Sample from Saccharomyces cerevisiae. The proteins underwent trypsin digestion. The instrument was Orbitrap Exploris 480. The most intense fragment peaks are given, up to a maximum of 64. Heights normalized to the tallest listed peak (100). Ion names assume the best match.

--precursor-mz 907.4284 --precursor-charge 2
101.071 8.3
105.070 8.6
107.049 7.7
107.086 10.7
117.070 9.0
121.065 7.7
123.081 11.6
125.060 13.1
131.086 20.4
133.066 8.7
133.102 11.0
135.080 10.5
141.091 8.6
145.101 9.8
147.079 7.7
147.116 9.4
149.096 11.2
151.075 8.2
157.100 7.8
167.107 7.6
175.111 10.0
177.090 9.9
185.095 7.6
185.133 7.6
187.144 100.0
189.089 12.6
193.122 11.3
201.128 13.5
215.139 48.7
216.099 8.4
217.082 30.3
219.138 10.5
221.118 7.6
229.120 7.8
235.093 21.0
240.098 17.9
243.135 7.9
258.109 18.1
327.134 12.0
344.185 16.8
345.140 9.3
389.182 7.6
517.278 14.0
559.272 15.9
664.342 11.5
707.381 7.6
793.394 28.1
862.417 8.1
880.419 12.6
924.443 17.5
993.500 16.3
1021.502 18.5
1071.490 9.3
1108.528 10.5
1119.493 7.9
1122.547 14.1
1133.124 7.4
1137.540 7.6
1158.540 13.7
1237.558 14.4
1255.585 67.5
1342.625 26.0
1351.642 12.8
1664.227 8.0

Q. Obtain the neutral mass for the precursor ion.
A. 1812.842 Da = 2 × (m/z − 1.00728).

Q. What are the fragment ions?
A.
- 187.14: a2
- 1255.59: y11
- 215.14: b2
- 217.08: y2-18
- 1342.63: y12
- 235.09: y2
- 258.11: internal-EQ
- 240.10: internal-EQ-18
- 924.44: y8
- 344.19: b3
- 559.27: b5
- 1237.56: y11-18
- 517.28: internal-PSFGK
- 1158.54: y10
- 1351.64: b12
- 664.34: internal-PSFGKF
- 345.14: internal-EQS
- 1071.49: y9
- 216.10: internal-QS
- 101.07: imm Q
- 243.14: internal-IE
- 229.12: internal-ID
- 389.18: internal-PSFG

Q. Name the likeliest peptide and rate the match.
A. {"TIEQSPSFGKFEIDTD": 0.99}

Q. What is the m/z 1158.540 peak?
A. m/z 1158.540 is assigned as y10, that is, the last 10 residues (SFGKFEIDTD), charge 1+.

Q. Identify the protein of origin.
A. ATP synthase subunit gamma, mitochondrial (ATP3, P38077), residues 220 to 235.